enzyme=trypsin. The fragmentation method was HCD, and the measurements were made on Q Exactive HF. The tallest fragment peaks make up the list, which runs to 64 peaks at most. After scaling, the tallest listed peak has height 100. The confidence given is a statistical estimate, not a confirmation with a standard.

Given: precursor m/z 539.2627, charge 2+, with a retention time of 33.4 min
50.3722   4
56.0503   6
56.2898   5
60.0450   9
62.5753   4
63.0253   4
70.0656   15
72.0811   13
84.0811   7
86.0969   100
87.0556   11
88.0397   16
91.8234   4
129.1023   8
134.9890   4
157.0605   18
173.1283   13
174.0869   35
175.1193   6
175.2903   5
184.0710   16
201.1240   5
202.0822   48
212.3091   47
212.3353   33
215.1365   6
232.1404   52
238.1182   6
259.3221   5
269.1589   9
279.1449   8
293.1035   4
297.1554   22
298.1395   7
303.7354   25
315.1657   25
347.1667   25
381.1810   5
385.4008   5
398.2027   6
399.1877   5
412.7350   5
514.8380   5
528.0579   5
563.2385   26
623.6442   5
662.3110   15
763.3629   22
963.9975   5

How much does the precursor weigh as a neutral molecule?
The expression (m/z − 1.00728) × 2 evaluates to 1076.511 Da.

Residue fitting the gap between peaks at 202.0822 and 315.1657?
Peak-to-peak difference 113.0835; matches leucine or isoleucine (L/I), residue mass 113.0841.

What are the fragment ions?
175.1193	y1 +R
232.1404	y2 +G
347.1667	y3 +D
563.2385	y5 +TD
662.3110	y6 +V
763.3629	y7 +T
202.0822	b2 +NS
315.1657	b3 +I
184.0710	b2-H2O
297.1554	b3-H2O
298.1395	b3-NH3
398.2027	b4-H2O
399.1877	b4-NH3
87.0556	a1
174.0869	a2
173.1283	int. SI-CO
201.1240	int. SI
60.0450	imm. S
72.0811	imm. V
86.0969	imm. L/I
88.0397	imm. D

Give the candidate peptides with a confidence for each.
NSITVTDDGR (confident)

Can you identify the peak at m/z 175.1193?
m/z 175.1193 corresponds to y1, i.e. the last residue (R), charge 1+.

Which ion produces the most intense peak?
What appears at m/z 86.0969 is imm. L/I, namely the immonium ion of leucine or isoleucine.

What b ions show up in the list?
b2 and b3.

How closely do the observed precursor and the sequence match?
Theoretical m/z = 539.2622, thus error = +1.0 ppm.